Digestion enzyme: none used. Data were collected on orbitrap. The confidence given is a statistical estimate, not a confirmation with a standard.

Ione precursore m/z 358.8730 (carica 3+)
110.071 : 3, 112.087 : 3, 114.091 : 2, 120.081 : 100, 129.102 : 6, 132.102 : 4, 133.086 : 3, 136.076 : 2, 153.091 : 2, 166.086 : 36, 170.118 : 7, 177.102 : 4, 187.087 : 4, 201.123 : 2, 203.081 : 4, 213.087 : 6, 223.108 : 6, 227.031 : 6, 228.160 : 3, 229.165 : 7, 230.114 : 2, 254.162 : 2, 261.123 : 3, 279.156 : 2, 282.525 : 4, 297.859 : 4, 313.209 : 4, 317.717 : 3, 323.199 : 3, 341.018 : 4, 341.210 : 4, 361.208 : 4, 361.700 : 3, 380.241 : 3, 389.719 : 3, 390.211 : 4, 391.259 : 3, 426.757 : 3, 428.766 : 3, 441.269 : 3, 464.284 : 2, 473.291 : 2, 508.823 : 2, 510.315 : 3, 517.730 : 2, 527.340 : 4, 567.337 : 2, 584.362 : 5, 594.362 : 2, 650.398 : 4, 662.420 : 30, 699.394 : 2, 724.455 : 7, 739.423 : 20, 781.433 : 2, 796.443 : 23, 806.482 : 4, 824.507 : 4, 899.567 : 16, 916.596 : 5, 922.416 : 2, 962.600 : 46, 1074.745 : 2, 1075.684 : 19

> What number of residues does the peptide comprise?
Its length is 9 residues.

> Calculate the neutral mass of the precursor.
1073.597 Da, from (m/z − 1.00728) × 3.

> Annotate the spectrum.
[(166.09, "y1"), (223.11, "y2"), (527.34, "b4"), (739.42, "b6"), (426.76, "b7²⁺"), (510.32, "b4-NH3"), (361.21, "b6-H2O²⁺"), (361.70, "b6-NH3²⁺"), (112.09, "imm. R-NH3"), (120.08, "imm. F")]

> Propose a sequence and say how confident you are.
1. KRKNPDLGF (0.99)